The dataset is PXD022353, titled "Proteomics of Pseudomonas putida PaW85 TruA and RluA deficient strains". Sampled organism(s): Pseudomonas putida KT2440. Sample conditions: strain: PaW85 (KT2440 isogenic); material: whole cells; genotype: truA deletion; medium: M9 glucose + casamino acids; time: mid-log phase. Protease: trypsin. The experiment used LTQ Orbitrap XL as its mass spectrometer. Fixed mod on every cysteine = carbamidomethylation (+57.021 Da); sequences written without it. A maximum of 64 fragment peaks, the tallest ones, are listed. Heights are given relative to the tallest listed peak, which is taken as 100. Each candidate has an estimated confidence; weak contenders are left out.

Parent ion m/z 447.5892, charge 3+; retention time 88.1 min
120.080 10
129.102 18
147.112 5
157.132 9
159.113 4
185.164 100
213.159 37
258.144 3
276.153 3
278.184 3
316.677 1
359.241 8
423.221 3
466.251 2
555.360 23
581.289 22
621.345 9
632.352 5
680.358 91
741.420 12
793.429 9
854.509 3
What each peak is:
- y3, 359.241
- y5, 555.360
- y5^2, 278.184
- y7, 741.420
- y8, 854.509
- y12^2, 621.345
- a2, 159.113
Candidates, best first:
  VSGDKLADPVLAR, strong, 90%
PTMs: none
Elemental formula: C58H101N17O19
Matched intensity: 16%
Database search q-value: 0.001
Protein match: CheV-like chemotaxis protein (PP_2128, Q88L09)
Residues the ladder does not order: S2-K5, A7-D8, P9-V10, L11-R13